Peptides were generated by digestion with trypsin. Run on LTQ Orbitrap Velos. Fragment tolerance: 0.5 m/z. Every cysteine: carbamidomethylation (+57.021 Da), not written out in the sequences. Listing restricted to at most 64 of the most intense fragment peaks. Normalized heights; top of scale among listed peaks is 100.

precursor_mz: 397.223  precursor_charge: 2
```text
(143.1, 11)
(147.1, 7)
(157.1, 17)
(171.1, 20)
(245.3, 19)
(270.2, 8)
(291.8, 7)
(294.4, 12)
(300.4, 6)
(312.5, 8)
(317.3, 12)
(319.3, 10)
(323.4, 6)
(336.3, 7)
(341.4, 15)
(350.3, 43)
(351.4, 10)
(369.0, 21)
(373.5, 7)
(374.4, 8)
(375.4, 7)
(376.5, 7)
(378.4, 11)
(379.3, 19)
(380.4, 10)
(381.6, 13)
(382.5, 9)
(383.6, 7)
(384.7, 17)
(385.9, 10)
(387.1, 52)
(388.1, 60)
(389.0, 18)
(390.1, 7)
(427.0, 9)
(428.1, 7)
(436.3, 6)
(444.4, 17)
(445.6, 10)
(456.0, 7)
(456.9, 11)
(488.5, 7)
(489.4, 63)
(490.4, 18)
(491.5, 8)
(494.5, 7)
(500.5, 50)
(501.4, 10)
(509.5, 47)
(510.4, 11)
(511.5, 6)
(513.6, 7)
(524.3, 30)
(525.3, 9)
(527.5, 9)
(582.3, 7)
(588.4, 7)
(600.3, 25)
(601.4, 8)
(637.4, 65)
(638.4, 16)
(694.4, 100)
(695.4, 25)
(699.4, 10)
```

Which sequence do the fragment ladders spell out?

The uncharged mass of the precursor at m/z 397.223 (2+) is 792.431 Da.

y-ion ladder, read starting at the C-terminus, from H2O plus a proton (19.018):
y1 147.1: +128.1 = K/Q
y2 294.4: +147.3 = F
y4 524.3: +229.9 = a gap consistent with D + D, or E + T, or M + V
y5 637.4: +113.1 = L/I
y6 694.4: +57.0 = G
What remains between the final y ion and the whole peptide (MH+)? 99.0 = V

b ions, from the N-terminus, starting at a proton (1.007):
b? 157.1: +156.1 = a gap consistent with R, or G + V
b? 270.2: +113.1 = L/I
b? 500.5: +230.3 = a gap consistent with D + D, or E + T, or M + V
Step from the last b ion to MH+ less water: 274.9 = a gap consistent with C(+57.02) + D, or F + K/Q, or K/Q + M(+15.99)

Reading, N- to C-terminus: VGL[230.3]F(K/Q) (unresolved stretches are given as masses). Any L could be I.

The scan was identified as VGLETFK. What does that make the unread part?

230.3 = ET (calculated 230.090)
The peptide's calculated mass is 792.438 Da.

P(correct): 90%
Ions assigned: 147.1 -> y(1) | 157.1 -> b(2) | 270.2 -> b(3) | 294.4 -> y(2) | 319.3 -> y(5)^2+ | 388.1 -> prec-18^2+ | 500.5 -> b(5) | 501.4 -> b(5) M+1 | 524.3 -> y(4) | 525.3 -> y(4) M+1 | 637.4 -> y(5) | 638.4 -> y(5) M+1 | 694.4 -> y(6) | 695.4 -> y(6) M+1